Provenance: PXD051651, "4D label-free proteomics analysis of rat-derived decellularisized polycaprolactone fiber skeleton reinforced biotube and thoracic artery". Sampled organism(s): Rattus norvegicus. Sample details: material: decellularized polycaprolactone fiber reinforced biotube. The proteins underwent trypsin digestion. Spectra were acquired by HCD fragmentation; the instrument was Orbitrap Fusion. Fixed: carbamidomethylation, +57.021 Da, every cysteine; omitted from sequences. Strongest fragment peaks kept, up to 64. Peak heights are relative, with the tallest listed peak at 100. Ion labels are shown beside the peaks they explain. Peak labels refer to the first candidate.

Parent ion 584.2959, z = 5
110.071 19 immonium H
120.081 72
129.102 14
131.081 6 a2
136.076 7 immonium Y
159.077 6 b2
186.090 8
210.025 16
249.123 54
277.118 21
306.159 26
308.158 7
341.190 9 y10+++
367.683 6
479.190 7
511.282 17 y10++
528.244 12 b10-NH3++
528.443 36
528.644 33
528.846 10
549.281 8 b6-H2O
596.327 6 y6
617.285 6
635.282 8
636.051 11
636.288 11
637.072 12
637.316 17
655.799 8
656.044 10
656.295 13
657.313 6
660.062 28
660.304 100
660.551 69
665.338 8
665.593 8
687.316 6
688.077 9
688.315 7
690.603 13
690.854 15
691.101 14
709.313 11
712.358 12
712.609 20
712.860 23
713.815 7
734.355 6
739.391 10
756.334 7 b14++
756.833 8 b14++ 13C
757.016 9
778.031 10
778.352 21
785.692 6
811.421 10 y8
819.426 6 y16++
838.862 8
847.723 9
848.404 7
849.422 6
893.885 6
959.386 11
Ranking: {"ASTIGHYDINAHACVTGKPISQGGIHGR": "55%"}
Measured neutral mass: 2916.443 Da